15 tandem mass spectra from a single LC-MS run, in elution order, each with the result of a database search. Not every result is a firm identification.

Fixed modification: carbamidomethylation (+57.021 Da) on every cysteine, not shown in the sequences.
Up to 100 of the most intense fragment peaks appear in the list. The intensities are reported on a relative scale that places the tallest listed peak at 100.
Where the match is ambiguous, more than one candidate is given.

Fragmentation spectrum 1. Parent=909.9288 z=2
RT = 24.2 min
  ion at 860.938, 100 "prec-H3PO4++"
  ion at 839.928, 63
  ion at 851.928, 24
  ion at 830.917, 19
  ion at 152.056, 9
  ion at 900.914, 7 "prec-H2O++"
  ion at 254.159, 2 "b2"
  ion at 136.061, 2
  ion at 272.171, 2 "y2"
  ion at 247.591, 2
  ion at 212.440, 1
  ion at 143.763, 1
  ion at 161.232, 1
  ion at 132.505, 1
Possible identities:
  RPAEATSSPTS[+79.9663]PERPR (very weak, 25%)
  RPAEATSS[+79.9663]PTSPERPR (very weak, 20%)
  RPAEATS[+79.9663]SPTSPERPR (very weak, 5%)

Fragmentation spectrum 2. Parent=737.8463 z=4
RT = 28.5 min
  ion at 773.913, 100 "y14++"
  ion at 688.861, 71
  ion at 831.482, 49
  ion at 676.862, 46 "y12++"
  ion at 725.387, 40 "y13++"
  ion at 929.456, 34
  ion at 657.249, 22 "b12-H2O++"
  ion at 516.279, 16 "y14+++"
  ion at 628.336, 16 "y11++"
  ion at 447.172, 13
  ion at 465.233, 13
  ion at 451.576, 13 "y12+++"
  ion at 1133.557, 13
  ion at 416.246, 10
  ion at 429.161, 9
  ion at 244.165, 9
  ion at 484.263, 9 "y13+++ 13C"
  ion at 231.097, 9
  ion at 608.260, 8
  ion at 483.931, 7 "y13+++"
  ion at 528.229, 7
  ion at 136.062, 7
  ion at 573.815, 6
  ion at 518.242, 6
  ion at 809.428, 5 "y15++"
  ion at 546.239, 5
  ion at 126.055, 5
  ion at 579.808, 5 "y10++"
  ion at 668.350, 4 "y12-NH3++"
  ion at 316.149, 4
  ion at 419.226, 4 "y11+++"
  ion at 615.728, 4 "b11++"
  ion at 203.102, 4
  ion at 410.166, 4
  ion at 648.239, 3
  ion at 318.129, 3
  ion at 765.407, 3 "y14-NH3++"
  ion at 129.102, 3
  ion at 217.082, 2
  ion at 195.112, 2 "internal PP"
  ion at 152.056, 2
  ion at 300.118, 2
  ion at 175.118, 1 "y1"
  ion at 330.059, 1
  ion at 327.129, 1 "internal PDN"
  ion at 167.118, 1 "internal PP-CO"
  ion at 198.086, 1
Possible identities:
  [-17.0265]-QRSHSGTS[+79.9663]PDNTAPPPPPPRPQPSHSR (very weak, 35%)
  [-17.0265]-QRS[+79.9663]HSGTSPDNTAPPPPPPRPQPSHSR (very weak, 30%)
  [-17.0265]-QRSHS[+79.9663]GTSPDNTAPPPPPPRPQPSHSR (very weak, 15%)
  [-17.0265]-QRSHSGT[+79.9663]SPDNTAPPPPPPRPQPSHSR (very weak, 10%)

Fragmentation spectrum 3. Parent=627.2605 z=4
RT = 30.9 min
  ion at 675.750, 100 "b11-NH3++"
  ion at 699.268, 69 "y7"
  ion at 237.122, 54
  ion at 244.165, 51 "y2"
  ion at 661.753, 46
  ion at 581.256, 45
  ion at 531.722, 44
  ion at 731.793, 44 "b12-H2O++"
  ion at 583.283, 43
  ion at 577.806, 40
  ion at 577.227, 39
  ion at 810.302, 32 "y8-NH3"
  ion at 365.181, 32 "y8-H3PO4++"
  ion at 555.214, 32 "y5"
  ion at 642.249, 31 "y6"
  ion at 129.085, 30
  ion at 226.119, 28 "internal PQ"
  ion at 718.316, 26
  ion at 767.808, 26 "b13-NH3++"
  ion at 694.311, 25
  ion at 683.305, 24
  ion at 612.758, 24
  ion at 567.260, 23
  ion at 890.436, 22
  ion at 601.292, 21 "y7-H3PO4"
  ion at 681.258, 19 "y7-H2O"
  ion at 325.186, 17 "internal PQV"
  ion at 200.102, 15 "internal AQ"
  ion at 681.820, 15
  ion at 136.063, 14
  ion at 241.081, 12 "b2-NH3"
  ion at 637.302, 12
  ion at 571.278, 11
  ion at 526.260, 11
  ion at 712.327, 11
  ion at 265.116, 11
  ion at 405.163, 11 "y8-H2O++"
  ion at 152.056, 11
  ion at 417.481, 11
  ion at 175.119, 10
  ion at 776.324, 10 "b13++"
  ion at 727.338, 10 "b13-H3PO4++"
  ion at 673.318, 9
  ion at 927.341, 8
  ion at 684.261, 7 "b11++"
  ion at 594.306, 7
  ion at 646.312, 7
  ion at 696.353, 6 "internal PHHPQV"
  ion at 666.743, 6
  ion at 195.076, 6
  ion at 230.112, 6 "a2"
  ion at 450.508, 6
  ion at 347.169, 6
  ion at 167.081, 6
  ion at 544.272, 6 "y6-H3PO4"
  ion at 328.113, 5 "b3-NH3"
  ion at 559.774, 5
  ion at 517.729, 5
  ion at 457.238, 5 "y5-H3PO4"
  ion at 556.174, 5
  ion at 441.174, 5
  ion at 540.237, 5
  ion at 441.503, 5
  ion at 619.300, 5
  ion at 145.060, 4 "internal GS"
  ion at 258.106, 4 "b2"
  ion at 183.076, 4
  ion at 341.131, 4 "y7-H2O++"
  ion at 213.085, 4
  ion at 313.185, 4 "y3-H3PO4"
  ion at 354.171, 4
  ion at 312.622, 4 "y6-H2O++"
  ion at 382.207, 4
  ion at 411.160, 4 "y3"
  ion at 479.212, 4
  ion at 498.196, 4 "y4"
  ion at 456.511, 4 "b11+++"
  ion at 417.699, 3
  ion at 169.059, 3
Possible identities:
  QESCS[+79.9663]PHHPQVLAQQGSGSS[+79.9663]PK (strong, 85%)
Precursor mass error: -0.6 ppm

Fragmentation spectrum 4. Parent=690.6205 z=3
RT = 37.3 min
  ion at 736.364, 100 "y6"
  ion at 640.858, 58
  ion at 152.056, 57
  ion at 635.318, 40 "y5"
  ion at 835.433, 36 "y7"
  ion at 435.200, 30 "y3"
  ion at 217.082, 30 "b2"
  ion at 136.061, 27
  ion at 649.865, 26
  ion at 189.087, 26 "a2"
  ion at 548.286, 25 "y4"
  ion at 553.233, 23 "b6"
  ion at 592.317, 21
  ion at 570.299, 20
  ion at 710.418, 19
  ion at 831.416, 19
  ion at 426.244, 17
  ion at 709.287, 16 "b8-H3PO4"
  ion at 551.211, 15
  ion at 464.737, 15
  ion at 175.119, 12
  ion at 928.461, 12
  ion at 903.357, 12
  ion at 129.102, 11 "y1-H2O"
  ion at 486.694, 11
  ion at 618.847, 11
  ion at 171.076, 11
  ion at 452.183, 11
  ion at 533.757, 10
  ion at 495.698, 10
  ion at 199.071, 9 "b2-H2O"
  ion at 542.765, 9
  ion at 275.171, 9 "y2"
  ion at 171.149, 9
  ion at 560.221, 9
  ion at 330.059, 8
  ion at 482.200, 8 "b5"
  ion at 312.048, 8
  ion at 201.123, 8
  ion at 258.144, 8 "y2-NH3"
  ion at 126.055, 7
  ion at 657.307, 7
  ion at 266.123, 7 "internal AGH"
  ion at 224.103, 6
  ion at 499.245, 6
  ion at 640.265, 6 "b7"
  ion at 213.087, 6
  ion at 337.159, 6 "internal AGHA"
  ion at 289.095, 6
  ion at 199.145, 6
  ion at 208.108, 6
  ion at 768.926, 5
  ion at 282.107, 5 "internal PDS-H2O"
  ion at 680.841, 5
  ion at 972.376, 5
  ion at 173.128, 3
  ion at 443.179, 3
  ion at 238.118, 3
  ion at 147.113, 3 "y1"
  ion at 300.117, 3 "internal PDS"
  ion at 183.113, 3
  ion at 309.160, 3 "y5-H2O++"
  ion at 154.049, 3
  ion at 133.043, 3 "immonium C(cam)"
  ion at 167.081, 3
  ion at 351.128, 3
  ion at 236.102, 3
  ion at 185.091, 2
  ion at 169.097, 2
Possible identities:
  SEAGHASS[+79.9663]PDSEVTSLCQK (strong, 90%)
  SEAGHASSPDS[+79.9663]EVTSLCQK (very weak, 5%)
Precursor mass error: -0.6 ppm

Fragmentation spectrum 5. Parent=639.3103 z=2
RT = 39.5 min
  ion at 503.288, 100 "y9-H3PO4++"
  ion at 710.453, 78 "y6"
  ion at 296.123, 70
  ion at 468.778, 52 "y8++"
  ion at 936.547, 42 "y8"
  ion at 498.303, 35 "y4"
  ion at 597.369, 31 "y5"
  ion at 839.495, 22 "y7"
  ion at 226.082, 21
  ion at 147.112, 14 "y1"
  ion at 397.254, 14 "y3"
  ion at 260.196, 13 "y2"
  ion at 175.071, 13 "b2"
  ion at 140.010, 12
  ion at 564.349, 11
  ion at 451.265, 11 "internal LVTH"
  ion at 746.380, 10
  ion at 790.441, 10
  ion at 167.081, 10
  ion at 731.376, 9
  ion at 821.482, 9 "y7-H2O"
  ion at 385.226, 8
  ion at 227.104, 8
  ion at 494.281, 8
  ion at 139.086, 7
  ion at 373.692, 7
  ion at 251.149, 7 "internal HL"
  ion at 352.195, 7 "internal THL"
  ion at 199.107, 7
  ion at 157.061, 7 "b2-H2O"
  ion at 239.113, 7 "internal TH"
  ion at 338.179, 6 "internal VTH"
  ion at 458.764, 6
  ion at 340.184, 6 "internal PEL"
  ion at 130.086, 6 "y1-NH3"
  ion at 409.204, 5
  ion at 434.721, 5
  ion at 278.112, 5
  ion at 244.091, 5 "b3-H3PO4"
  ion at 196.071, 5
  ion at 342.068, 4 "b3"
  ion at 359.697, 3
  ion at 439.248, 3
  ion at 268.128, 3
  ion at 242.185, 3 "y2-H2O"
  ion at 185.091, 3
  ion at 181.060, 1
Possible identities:
  SSS[+79.9663]PELVTHLK (very strong, 99%)
Precursor mass error: -0.3 ppm

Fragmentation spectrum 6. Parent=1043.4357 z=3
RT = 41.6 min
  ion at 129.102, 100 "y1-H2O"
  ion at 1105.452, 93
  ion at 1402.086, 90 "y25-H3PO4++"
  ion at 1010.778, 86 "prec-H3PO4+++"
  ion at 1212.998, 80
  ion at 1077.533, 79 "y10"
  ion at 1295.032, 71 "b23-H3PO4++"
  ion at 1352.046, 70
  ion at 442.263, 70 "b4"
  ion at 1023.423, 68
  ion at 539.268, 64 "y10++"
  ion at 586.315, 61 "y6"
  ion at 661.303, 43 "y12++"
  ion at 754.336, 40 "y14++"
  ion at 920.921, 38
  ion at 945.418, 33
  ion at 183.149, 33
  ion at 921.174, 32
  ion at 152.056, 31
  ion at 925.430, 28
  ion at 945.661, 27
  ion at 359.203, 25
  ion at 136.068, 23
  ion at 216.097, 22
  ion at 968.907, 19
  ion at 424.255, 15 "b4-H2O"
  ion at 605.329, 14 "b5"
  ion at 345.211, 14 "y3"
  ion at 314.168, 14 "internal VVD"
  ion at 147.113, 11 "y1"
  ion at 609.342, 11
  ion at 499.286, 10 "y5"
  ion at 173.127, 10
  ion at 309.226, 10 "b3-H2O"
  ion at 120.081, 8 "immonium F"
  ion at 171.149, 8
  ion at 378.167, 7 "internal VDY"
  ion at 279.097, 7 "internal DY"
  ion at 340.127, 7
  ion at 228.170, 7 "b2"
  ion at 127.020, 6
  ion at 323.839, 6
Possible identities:
  KVVDYS[+79.9663]QFQESDDADEDYGRDSGPPTK (weak, 50%)
  KVVDYSQFQES[+79.9663]DDADEDYGRDSGPPTK (weak, 40%)

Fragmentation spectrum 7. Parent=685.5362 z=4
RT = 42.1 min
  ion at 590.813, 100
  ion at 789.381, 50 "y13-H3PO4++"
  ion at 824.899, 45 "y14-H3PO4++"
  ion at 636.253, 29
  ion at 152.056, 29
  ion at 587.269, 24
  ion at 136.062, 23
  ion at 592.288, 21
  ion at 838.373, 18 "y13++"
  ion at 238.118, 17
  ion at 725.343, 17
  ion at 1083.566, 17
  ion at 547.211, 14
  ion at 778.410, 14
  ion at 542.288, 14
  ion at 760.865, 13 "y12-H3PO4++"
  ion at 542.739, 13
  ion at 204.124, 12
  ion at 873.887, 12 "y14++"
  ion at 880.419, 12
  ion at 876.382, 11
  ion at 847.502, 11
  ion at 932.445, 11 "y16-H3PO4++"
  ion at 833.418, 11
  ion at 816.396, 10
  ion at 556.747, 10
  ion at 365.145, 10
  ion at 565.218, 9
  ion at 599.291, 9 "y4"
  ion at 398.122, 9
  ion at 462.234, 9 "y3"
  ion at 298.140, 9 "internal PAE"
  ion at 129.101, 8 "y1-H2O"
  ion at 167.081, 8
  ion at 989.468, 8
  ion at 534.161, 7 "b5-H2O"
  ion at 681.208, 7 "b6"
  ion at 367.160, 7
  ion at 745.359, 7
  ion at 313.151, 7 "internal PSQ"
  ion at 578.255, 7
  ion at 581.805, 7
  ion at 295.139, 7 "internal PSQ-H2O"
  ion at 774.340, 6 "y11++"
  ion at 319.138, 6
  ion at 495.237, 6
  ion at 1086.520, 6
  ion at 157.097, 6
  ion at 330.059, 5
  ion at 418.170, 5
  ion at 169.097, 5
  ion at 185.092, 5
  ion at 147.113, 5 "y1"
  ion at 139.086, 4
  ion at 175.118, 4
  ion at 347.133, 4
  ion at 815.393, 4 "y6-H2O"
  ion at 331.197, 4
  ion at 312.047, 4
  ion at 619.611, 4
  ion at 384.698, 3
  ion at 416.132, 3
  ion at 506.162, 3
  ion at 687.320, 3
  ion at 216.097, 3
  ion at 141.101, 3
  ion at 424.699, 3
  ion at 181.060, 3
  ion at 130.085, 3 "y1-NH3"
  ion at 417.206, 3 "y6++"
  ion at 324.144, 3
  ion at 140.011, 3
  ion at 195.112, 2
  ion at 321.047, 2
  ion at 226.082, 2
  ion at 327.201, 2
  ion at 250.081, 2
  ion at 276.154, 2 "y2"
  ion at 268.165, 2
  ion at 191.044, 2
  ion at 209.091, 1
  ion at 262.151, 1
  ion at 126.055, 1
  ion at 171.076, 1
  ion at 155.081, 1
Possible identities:
  ESS[+79.9663]PAEPSQAGAYDRLS[+79.9663]PHHWEK (moderate, 75%)
  ES[+79.9663]SPAEPSQAGAYDRLS[+79.9663]PHHWEK (very weak, 25%)

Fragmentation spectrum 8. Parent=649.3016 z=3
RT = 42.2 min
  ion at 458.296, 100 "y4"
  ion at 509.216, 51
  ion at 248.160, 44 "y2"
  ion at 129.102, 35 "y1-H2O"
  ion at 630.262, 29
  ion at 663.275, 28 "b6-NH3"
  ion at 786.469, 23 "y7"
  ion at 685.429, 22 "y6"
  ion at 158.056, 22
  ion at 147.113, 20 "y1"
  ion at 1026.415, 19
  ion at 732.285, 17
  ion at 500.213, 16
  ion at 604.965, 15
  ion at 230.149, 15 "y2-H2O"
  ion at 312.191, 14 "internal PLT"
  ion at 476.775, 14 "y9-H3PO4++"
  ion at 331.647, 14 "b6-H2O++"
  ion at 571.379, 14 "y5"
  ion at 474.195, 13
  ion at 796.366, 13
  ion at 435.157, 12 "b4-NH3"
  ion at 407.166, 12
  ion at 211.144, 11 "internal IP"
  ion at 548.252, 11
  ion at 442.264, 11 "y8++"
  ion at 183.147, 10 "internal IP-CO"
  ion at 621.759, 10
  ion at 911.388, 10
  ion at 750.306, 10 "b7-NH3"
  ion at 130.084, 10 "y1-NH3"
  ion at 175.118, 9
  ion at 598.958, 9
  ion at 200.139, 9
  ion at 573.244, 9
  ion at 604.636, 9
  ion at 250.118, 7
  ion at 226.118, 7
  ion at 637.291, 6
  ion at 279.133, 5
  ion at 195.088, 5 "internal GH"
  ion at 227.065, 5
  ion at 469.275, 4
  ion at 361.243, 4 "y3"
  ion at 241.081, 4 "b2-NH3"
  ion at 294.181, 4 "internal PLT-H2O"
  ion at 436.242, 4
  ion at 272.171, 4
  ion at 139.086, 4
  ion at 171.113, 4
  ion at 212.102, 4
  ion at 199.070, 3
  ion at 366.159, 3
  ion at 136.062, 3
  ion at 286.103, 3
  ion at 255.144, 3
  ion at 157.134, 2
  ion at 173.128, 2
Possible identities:
  QEGHLDSES[+79.9663]PTNIPLTK (very strong, 98%)
Precursor mass error: -0.0 ppm

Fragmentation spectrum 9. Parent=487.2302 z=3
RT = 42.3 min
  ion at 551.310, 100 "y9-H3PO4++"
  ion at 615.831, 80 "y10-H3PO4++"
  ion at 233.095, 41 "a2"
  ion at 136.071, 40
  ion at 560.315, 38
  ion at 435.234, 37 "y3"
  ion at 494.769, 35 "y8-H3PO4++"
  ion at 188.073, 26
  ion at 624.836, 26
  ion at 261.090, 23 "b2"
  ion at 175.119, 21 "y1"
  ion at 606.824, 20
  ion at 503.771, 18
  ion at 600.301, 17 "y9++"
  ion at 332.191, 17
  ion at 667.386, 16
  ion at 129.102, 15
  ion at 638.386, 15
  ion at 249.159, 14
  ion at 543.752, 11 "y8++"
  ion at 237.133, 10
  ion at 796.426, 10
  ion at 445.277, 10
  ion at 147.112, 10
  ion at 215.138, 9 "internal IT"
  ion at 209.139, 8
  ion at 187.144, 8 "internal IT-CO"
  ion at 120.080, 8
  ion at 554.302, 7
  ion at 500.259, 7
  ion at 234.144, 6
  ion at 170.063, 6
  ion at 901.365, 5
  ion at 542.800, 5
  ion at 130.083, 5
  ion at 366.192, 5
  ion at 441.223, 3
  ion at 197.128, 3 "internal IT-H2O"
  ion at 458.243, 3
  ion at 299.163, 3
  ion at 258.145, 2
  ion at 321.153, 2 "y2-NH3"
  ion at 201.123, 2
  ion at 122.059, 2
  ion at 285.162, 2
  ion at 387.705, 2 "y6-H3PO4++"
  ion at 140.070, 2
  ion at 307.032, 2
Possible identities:
  MEITIRNS[+79.9663]PYR (very strong, 98%)
Precursor mass error: -0.2 ppm

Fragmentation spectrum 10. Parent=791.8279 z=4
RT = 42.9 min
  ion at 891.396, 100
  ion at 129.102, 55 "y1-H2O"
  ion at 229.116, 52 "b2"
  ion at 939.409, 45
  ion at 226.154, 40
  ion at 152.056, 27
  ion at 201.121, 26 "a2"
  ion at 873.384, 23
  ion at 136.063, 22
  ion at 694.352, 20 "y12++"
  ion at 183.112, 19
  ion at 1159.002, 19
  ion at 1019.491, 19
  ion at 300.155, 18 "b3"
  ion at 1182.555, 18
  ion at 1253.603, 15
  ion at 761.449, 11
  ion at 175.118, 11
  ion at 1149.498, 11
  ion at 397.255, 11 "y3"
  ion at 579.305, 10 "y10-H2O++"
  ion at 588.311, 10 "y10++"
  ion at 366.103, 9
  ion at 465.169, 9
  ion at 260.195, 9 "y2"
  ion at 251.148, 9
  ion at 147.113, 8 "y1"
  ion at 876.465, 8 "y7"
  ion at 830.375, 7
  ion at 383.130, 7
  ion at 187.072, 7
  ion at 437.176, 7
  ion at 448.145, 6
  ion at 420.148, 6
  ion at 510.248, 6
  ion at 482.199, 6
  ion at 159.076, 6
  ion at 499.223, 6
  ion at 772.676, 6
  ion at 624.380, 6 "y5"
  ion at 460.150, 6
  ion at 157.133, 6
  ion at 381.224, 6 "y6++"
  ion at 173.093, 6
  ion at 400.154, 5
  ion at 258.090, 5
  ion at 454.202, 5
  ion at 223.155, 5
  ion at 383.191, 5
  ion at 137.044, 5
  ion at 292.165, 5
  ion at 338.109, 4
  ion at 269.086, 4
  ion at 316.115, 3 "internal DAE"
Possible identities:
  LDAEPKPCS[+79.9663]DTNSDS[+79.9663]PDEGLDHNIHIK (very weak, 30%)
  LDAEPKPCSDTNS[+79.9663]DS[+79.9663]PDEGLDHNIHIK (very weak, 25%)
  LDAEPKPCSDT[+79.9663]NSDS[+79.9663]PDEGLDHNIHIK (very weak, 15%)
  LDAEPKPCS[+79.9663]DTNS[+79.9663]DSPDEGLDHNIHIK (very weak, 10%)

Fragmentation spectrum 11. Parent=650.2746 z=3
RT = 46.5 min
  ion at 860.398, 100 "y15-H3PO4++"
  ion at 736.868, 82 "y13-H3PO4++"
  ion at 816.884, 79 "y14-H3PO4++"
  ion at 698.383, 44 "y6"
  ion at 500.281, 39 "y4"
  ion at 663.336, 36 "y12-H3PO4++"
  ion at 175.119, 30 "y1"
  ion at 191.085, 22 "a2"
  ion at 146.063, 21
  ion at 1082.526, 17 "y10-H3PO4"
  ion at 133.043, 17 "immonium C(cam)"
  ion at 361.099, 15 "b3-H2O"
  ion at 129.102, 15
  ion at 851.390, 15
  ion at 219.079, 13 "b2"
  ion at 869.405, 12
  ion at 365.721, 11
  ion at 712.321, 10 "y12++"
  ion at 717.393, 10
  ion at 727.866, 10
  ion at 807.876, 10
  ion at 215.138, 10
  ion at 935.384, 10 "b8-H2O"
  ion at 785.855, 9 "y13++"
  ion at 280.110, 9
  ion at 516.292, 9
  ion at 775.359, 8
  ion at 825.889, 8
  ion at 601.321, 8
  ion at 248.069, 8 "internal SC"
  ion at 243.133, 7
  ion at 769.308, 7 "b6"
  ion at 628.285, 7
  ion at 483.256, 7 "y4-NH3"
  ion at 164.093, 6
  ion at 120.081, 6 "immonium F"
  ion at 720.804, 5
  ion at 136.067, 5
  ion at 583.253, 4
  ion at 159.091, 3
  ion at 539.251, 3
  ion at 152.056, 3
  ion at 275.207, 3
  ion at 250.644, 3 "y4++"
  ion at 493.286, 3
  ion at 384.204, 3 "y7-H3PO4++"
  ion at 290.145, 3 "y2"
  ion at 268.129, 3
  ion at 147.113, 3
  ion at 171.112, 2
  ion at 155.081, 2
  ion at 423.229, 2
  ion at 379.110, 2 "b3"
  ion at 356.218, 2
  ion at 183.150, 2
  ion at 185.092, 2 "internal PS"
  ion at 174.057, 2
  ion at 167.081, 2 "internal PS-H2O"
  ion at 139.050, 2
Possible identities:
  MSCFSRPSMS[+79.9663]PTPLDR (strong, 95%)
Precursor mass error: -1.2 ppm

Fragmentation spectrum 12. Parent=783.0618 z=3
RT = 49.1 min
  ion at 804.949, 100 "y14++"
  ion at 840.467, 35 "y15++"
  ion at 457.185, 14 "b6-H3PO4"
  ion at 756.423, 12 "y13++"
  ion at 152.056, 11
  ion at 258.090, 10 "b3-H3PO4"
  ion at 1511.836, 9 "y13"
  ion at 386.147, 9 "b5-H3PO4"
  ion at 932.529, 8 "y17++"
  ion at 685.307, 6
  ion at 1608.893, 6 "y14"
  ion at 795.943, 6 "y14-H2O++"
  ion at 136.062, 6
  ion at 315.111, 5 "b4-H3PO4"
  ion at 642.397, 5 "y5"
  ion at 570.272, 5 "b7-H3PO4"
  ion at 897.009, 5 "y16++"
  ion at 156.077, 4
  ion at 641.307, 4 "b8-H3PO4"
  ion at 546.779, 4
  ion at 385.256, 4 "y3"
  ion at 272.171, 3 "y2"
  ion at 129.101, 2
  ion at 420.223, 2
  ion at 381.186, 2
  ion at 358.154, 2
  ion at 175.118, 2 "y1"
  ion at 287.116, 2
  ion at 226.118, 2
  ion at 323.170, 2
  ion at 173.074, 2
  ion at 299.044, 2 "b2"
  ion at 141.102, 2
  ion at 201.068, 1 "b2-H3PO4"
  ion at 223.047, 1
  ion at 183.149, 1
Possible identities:
  S[+79.9663]MGGAAIAPPTSLVEKDKELPR (very strong, 99%)
Precursor mass error: -0.8 ppm

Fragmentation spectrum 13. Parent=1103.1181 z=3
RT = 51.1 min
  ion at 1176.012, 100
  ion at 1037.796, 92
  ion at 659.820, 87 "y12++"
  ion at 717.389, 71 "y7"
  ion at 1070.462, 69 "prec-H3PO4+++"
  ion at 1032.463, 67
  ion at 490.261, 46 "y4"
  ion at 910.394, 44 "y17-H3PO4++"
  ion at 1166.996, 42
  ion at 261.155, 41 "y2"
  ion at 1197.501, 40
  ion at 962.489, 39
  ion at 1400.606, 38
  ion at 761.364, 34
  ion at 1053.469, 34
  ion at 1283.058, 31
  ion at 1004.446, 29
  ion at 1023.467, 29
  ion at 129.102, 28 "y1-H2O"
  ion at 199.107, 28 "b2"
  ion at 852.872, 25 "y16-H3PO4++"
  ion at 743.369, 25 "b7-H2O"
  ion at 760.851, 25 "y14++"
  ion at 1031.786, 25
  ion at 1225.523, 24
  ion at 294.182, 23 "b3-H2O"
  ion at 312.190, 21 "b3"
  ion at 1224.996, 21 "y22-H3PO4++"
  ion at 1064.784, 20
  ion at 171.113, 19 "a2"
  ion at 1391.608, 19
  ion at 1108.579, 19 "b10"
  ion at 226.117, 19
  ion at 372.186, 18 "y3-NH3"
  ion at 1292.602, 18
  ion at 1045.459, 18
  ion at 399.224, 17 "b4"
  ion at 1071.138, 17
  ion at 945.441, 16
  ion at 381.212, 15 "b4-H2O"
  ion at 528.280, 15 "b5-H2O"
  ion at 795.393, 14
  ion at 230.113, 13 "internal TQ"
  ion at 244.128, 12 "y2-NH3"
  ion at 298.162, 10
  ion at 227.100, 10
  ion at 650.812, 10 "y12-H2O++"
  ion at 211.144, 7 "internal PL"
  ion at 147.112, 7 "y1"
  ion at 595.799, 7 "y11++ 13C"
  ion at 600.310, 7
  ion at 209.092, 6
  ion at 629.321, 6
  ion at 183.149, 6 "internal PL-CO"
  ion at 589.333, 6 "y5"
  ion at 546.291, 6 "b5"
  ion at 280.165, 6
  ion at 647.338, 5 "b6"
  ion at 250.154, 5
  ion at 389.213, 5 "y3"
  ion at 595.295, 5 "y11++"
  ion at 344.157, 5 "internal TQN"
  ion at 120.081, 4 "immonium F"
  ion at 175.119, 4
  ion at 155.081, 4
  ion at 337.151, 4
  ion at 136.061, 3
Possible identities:
  TPLSFTNPLHS[+79.9663]DDS[+79.9663]DSDERNSDGAVTQNK (strong, 95%)
Precursor mass error: -0.8 ppm

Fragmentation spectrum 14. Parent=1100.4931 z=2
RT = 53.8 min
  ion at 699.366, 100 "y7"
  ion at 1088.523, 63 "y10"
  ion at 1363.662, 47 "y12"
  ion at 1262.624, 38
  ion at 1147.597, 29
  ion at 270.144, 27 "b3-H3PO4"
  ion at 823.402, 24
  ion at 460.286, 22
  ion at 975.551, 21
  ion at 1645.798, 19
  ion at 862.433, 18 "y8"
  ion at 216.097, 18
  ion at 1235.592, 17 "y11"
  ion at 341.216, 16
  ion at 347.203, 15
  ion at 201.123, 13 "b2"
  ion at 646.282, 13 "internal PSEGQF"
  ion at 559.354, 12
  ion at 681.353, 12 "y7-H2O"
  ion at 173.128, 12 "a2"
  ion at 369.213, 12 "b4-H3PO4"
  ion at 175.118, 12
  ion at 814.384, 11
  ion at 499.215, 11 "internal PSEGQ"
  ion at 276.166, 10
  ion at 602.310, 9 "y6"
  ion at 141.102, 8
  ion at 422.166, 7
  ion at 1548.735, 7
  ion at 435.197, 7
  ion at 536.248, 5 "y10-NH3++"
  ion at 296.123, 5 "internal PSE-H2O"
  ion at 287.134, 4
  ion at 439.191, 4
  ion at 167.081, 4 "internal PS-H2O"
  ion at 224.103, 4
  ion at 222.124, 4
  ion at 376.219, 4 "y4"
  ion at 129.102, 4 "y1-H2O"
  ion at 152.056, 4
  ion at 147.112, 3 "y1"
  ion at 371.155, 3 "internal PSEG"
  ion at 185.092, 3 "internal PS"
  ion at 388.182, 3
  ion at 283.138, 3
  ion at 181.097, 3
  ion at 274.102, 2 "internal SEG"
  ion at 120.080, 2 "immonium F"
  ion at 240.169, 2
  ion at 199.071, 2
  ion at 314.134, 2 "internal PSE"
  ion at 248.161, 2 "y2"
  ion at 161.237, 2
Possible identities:
  TVS[+79.9663]VPSEGQFPEYPPEGATK (moderate, 70%)
  TVSVPS[+79.9663]EGQFPEYPPEGATK (very weak, 25%)

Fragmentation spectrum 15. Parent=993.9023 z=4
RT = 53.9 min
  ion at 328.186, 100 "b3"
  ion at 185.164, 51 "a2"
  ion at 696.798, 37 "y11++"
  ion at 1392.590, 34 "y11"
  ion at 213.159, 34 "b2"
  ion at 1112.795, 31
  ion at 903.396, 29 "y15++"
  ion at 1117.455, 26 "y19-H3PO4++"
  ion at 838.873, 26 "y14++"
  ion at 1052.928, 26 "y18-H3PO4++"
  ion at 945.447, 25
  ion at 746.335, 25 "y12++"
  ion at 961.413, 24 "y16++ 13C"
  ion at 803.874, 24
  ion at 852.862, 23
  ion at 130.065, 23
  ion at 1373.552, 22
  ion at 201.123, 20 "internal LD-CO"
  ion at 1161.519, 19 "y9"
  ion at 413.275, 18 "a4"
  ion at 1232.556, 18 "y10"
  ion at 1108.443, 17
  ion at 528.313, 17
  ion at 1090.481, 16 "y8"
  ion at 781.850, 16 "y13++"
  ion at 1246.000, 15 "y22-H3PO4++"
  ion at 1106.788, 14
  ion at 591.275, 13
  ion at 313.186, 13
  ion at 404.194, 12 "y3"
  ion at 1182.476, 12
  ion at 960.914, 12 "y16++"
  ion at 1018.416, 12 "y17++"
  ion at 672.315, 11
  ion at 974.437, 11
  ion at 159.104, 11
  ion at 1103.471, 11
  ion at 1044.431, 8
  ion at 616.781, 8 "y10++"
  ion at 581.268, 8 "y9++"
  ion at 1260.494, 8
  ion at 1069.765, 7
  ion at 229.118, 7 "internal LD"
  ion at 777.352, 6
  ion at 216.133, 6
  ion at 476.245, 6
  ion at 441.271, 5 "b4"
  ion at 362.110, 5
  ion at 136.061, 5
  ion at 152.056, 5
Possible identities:
  VLDIPS[+79.9663]KYDWSGAEES[+79.9663]DDENAVCAAQNCQRPCK (very weak, 35%)
  VLDIPSKY[+79.9663]DWSGAEES[+79.9663]DDENAVCAAQNCQRPCK (very weak, 30%)
  VLDIPSKYDWS[+79.9663]GAEES[+79.9663]DDENAVCAAQNCQRPCK (very weak, 30%)

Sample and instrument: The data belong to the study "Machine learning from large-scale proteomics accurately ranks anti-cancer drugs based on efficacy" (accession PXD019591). Sample organism: Homo sapiens. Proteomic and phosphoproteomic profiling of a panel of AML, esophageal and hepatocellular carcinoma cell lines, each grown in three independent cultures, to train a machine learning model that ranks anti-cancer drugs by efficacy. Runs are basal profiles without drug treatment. The sample: material: cancer cell line. The digest was prepared with trypsin. The instrument used was Q Exactive Plus.